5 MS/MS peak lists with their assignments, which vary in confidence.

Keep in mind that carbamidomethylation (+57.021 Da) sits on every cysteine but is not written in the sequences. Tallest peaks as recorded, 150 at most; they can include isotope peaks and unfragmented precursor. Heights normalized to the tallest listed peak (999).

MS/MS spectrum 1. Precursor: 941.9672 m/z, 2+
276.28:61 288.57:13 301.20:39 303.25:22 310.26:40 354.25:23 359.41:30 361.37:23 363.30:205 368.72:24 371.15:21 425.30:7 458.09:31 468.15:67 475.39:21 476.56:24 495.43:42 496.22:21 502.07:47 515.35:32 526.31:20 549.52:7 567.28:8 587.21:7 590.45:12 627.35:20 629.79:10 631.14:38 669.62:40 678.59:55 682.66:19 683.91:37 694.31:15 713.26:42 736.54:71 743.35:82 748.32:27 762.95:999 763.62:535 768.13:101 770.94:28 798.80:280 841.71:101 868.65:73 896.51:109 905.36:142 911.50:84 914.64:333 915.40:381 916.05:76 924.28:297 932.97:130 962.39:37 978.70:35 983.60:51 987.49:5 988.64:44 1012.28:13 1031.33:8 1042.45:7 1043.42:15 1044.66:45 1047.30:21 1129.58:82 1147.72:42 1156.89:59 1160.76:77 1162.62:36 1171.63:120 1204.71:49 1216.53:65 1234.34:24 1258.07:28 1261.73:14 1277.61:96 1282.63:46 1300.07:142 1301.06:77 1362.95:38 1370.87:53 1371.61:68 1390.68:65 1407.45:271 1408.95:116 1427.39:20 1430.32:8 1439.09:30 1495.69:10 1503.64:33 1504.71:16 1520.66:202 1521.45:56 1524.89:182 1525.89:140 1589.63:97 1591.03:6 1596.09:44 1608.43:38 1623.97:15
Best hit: (+26)-FNAPGAQQFCFLLSTR
Conf.: 80%
Measured neutral mass: 1881.920 Da
Fragment ions:
276.28	y2
363.30	y3
736.54	y6
896.51	y7
1171.63	y9
1370.87	y11
1524.89	y13
762.95	y13++
798.80	y14++
987.49	b9
1147.72	b10
1407.45	b12
1520.66	b13
1282.63	y10-NH3
495.43	b5-H2O
1129.58	b10-H2O
1277.61	b11-NH3
1390.68	b12-NH3
1503.64	b13-NH3
1589.63	b14-H2O
932.97	precursor-H2O++
1504.71	b13-NH3 isotope
1525.89	y13 isotope

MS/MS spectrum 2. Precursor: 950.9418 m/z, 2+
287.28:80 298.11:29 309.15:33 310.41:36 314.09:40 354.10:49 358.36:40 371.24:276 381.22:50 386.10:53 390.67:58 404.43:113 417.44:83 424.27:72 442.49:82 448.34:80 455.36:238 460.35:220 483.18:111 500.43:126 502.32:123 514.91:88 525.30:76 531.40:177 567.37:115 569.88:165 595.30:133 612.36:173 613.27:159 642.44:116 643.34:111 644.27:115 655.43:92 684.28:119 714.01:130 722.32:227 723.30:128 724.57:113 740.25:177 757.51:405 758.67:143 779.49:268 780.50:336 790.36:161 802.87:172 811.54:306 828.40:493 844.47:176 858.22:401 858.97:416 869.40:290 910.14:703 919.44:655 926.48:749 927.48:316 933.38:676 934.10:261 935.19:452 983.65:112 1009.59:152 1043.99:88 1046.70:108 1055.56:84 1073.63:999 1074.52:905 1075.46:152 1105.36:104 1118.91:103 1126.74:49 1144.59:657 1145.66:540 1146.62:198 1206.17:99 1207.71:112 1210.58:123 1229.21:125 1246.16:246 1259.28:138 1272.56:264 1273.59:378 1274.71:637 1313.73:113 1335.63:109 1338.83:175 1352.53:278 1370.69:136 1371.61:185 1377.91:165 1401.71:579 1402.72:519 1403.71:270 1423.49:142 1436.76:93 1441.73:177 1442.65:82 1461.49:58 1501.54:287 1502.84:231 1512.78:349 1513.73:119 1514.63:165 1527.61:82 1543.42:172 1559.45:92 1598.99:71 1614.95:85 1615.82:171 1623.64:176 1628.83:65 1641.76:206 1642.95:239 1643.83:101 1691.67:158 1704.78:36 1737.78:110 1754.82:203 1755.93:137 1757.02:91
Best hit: NATNVEQAFM(diox)TMAAEIK
Conf.: 85%
Intensity explained: 38%
Measured neutral mass: 1899.869 Da
Order not shown by the fragments: N1-T3, N4-V5, M10-M12
Fragment ions:
460.35	y4
531.40	y5
926.48	y8
1073.63	y9
1144.59	y10
1272.56	y11
1401.71	y12
1614.95	y14
287.28	b3
500.43	b5
757.51	b7
828.40	b8
1370.69	b12
1441.73	b13
1512.78	b14
1641.76	b15
1754.82	b16
371.24	y3-H2O
1055.56	y9-H2O
1126.74	y10-H2O
483.18	b5-NH3
612.36	b6-NH3
740.25	b7-NH3
1352.53	b12-H2O
1737.78	b16-NH3
758.67	b7 isotope
927.48	y8 isotope
1145.66	y10 isotope
1402.72	y12 isotope
1442.65	b13 isotope
1513.73	b14 isotope
1642.95	b15 isotope
1755.93	b16 isotope

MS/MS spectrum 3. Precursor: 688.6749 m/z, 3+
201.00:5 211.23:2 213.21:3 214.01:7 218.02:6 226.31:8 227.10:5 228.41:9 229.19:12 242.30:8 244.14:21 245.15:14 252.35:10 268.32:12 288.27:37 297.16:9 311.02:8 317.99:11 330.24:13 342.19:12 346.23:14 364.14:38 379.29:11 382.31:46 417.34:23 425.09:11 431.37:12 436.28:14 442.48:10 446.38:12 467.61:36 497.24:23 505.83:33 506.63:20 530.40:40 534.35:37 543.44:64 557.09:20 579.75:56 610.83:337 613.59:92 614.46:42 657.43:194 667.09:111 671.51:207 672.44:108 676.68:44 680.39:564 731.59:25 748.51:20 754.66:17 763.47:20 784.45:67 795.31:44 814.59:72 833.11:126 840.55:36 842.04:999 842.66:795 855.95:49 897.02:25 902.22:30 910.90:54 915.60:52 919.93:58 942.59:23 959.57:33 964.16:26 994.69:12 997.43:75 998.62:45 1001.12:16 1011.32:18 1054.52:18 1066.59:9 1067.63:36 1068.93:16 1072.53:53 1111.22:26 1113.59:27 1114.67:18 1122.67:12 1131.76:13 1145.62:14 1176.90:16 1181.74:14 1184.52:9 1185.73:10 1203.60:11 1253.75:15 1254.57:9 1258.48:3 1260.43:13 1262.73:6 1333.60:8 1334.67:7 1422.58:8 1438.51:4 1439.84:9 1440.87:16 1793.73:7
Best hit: none found
Measured neutral mass: 2063.003 Da

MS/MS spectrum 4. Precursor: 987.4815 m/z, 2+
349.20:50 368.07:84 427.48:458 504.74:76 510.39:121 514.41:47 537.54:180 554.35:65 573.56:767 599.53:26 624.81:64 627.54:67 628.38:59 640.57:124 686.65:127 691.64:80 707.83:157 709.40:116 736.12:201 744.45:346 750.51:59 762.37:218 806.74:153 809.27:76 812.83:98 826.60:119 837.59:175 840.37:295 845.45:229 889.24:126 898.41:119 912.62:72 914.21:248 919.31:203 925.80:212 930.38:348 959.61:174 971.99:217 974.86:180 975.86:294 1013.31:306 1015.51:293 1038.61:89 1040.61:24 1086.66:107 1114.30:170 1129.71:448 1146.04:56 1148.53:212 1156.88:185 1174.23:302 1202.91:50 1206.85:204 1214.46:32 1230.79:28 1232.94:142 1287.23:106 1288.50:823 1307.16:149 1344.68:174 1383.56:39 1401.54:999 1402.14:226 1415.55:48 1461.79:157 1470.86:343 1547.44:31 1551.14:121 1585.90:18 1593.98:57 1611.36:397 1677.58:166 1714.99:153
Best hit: CVEDPE(me)TGLCLLPLTDK
Conf.: 85%
Intensity explained: 37%
Protein's organism: Homo sapiens
Measured neutral mass: 1972.948 Da
Order not shown by the fragments: C1-V2, P5-E6, G8-L9, C10-L11, P13-K17
Fragment ions:
573.56	y5
686.65	y6
959.61	y8
1129.71	y10
1230.79	y11
1470.86	y13
736.12	y13++
1585.90	y14
1714.99	y15
744.45	b6
845.45	b7
1015.51	b9
1288.50	b11
1401.54	b12
1383.56	b12-H2O
1593.98	b14-H2O

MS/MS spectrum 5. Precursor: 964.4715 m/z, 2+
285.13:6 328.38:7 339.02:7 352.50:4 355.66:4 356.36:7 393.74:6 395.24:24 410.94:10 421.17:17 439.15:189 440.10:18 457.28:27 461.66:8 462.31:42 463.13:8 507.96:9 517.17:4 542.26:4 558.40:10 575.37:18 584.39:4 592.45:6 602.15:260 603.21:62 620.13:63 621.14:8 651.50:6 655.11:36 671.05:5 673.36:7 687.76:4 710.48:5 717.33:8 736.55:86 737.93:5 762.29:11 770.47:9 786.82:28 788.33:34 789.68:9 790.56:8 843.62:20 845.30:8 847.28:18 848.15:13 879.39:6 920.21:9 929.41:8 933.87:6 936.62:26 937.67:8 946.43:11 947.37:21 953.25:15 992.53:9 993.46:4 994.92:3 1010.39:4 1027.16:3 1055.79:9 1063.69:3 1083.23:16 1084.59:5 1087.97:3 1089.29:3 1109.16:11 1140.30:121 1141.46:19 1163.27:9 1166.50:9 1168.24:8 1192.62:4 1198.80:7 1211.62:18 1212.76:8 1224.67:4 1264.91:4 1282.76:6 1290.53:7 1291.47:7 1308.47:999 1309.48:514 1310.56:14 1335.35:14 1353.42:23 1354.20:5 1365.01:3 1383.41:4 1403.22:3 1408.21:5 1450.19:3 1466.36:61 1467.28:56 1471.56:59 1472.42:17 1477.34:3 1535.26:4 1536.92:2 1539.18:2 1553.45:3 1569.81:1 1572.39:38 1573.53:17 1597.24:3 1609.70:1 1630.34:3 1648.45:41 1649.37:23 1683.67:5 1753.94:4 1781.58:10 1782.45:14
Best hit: (+26)-TDITYPAGFM(ox)DVISIDK
Conf.: 70%
Measured neutral mass: 1926.928 Da
Fragment ions:
462.31	y4
1140.30	y10
1308.47	y12
655.11	y12++
1471.56	y13
736.55	y13++
1572.39	y14
786.82	y14++
843.62	y15++
457.28	b4
620.13	b5
788.33	b7
1353.42	b12
1466.36	b13
439.15	b4-H2O
602.15	b5-H2O
1648.45	b15-H2O
440.10	b4-H2O isotope
463.13	y4 isotope
603.21	b5-H2O isotope
621.14	b5 isotope
1141.46	y10 isotope
1309.48	y12 isotope
1467.28	b13 isotope
1472.42	y13 isotope
1573.53	y14 isotope
1649.37	b15-H2O isotope

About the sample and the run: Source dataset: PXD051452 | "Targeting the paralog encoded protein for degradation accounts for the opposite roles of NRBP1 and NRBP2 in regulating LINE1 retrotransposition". The sample material stems from Homo sapiens. The study asks how the paralogous pseudokinases NRBP1 and NRBP2 regulate LINE1 retrotransposition. Endogenous NRBP1/2 was immunoprecipitated from MCF-7 cells with an antibody recognising both proteins and compared with a normal rabbit IgG control, in three replicates, to define the interactome. enzyme=trypsin. Fragment masses are of low resolution, good to about 0.5 m/z.